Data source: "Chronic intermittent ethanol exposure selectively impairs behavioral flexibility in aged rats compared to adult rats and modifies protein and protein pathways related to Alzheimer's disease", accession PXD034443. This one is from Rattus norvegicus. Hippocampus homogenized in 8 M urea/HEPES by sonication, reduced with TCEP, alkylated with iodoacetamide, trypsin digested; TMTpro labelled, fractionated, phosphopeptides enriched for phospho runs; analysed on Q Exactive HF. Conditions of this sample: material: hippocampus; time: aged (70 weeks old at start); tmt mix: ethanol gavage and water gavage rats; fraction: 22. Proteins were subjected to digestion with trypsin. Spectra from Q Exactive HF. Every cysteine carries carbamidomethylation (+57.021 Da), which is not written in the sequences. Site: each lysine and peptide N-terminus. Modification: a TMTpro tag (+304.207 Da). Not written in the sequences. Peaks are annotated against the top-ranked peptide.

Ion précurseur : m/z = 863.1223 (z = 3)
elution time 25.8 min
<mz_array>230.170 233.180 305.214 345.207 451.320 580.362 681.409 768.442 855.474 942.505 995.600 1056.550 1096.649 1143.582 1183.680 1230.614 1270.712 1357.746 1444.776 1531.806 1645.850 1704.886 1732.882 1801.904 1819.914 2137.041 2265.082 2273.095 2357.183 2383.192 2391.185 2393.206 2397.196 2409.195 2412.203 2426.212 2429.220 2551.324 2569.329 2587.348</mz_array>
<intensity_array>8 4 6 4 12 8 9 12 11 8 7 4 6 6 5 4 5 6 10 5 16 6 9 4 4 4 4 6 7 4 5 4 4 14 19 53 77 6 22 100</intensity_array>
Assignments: prec = 2587.35, b_10 = 1645.85, y_4 = 768.44, y_1 = 451.32, y_5 = 855.47, b_8 = 1444.78, b_11 = 1732.88, y_3 = 681.41, y_6 = 942.51, y_2 = 580.36, b_3 = 995.60, b_7 = 1357.75, y_8 = 1143.58, cleaved tag = 305.21, b_4 = 1096.65, a_11 = 1704.89, b_9 = 1531.81, b_5 = 1183.68, b_6 = 1270.71, y_9 = 1230.61, b_12 = 1819.91, y_7 = 1056.55, b_12-18 = 1801.90, b_15 = 2137.04
Ranked matches:
#1 EKETSSSSSNSSSTEK (firm, 99%)
Mods: only the fixed ones | Error: +0.3 ppm | Bonds covered: 13 of 15 | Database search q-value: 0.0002 | From protein: Zinc finger, MYND-type containing 8 (Zmynd8, A0A8I5XZV4) | Species: Rattus norvegicus